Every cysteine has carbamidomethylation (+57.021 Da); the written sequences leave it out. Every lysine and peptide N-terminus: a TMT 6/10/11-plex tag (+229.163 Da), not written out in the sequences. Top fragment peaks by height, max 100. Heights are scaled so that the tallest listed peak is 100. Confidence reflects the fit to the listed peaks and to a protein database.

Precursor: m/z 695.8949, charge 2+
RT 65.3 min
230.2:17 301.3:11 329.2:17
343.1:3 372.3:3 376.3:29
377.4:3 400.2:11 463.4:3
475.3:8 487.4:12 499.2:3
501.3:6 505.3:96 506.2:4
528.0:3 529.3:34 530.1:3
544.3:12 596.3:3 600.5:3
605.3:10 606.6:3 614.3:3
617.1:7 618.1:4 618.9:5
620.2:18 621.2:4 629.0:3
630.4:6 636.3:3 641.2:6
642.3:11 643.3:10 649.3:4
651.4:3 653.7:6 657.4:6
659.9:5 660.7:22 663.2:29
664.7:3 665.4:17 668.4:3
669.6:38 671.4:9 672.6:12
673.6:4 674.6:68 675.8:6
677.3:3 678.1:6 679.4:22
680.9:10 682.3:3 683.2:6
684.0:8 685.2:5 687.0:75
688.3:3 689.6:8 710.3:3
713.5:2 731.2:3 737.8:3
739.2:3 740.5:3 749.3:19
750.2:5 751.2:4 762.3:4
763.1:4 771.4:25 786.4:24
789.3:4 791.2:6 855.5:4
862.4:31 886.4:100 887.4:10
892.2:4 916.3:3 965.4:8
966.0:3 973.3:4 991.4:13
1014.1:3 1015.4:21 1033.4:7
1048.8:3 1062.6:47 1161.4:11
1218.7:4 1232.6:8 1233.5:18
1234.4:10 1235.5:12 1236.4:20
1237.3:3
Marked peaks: 376.3 is y1, 505.3 is y2, 620.2 is y3, 749.3 is y4, 862.4 is y5, 991.4 is y6, 1062.6 is y7, 329.2 is b1, 400.2 is b2, 529.3 is b3, 642.3 is b4, 771.4 is b5, 886.4 is b6, 1015.4 is b7, 731.2 is y4-H2O, 301.3 is a1, 501.3 is a3, 687.0 is parent-H2O^2+, 377.4 is y1 isotope, 506.2 is y2 isotope, 530.1 is b3 isotope, 621.2 is y3 isotope, 750.2 is y4 isotope, 887.4 is b6 isotope
First choice: VAELEDEK (prob. 99%)
Modified residues: only the fixed ones | Error: -0.3 ppm | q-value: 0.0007 | Species: Mus musculus | Order not fixed by the main ion series: none

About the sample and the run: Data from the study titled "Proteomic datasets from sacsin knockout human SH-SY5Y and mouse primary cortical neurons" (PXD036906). The sample analysed here came from Mus musculus. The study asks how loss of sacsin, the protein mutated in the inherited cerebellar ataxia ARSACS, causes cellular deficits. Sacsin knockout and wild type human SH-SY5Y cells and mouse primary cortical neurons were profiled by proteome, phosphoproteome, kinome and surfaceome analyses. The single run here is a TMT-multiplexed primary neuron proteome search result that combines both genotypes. The protein sample was treated with trypsin for digestion. The method of fragmentation was CID. Fragments were measured at unit resolution, so match them within 0.5 m/z.